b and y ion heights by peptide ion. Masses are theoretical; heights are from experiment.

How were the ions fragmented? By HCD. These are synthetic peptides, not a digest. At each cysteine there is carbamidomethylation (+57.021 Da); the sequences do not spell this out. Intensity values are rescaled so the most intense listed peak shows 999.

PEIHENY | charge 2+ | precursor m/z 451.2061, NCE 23
182.081 230 y(1)
227.103 150 b(2)
296.124 160 y(2)
303.648 80 b(5)²⁺
338.158 30 y(5)²⁺
340.187 40 b(3)
360.669 999 b(6)²⁺
425.167 50 y(3)
477.246 140 b(4)
562.226 40 y(4)
606.288 130 b(5)
675.310 120 y(5)
720.331 130 b(6)
804.352 120 y(6)

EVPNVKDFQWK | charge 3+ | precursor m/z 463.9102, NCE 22
229.118 32 b(2)
426.224 32 y(6)²⁺
475.758 21 y(7)²⁺
532.780 84 y(8)²⁺
581.306 999 y(9)²⁺
723.346 21 y(5)

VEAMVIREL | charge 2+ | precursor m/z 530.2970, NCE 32
132.102 20 y(1)
229.118 450 b(2)
300.155 220 b(3)
400.228 20 b(7)²⁺
417.246 100 y(3)
431.196 30 b(4)
530.330 350 y(4)
629.398 330 y(5)
760.439 290 y(6)
831.476 999 y(7)
960.518 210 y(8)

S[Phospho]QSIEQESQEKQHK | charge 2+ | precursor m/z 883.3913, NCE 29
284.172 250 y(2)
296.064 180 b(2)
383.096 130 b(3)
412.230 150 y(3)
540.325 270 y(4)
571.283 100 y(9)²⁺
625.223 90 b(5)
635.805 160 y(10)²⁺
669.368 260 y(5)
692.347 430 y(11)²⁺
735.863 999 y(12)²⁺
797.426 90 y(6)
799.892 430 y(13)²⁺
810.339 450 b(13)²⁺
884.458 460 y(7)
1141.560 390 y(9)
1270.602 529 y(10)

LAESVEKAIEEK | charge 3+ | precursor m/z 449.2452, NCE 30
147.113 170 y(1)
185.128 240 b(2)
276.155 190 y(2)
314.171 30 b(3)
359.211 20 y(6)²⁺
405.198 70 y(3)
414.727 40 b(8)²⁺
423.732 20 y(7)²⁺
473.266 70 y(8)²⁺
516.782 340 y(9)²⁺
518.282 80 y(4)
581.304 430 y(10)²⁺
589.319 170 y(5)
616.822 999 y(11)²⁺
717.414 150 y(6)
757.409 40 b(7)
828.446 60 b(8)
846.457 200 y(7)
945.525 60 y(8)
1032.557 140 y(9)